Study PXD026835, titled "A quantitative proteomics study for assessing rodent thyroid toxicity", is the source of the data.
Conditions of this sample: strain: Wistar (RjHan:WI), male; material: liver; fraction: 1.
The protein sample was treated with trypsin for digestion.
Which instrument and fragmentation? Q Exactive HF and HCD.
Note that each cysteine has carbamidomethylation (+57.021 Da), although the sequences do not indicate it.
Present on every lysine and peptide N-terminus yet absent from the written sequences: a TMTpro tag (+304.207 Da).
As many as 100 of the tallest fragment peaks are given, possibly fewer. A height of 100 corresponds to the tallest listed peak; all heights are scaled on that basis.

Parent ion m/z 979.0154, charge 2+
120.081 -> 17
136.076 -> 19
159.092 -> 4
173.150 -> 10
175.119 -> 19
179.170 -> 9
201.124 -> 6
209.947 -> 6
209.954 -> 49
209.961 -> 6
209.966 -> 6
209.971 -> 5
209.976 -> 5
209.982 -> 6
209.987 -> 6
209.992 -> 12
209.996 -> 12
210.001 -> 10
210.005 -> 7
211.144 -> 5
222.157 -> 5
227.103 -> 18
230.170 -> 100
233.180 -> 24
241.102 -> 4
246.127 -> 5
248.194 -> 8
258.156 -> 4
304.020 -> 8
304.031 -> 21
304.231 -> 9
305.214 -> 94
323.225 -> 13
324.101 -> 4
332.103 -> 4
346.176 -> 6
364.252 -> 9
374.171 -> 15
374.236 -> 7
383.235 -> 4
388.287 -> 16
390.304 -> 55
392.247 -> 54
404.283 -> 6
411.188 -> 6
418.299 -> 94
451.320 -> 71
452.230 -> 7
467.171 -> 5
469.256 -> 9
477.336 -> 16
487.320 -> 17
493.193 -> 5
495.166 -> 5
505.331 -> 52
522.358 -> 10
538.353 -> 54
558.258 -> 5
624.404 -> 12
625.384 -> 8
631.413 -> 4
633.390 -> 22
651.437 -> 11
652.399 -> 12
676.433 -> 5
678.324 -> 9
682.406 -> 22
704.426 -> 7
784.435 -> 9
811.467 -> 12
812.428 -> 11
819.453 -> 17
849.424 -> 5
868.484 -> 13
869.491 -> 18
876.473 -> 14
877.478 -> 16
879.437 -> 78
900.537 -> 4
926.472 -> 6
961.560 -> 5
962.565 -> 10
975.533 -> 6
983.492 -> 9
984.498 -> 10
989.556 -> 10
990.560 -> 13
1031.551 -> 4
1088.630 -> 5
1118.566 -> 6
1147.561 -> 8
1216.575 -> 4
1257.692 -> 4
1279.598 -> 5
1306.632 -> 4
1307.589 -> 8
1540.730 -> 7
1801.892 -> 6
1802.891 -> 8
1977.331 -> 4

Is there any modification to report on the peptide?
No, none.

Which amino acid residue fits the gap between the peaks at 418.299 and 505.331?
Observed 87.032, residue mass 87.032, matched to serine (S).

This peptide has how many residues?
It has 12 residues.

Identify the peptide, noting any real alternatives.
{"LSFCGGGYCISK": "firm"}

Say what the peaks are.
[(451.32, "y(1)"), (538.35, "y(2)"), (651.44, "y(3)"), (811.47, "y(4)"), (1031.55, "y(6)"), (418.30, "b(1)"), (505.33, "b(2)"), (652.40, "b(3)"), (812.43, "b(4)"), (926.47, "b(6)"), (983.49, "b(7)"), (487.32, "b(2)-H2O"), (390.30, "a(1)"), (477.34, "a(2)"), (624.40, "a(3)"), (784.44, "a(4)"), (332.10, "CGGG internal"), (120.08, "F immonium"), (136.08, "Y immonium"), (305.21, "cleaved tag"), (984.50, "b(7)+i")]
Probably mixed in: SIQADGLVWGSSK/2 at m/z 978.56, with y(3) 625.38, b(3) 633.39, y(4) 682.41, b(4) 704.43, b(5) 819.45, y(5) 868.48, b(6) 876.47, b(7) 989.56, b(8) 1088.63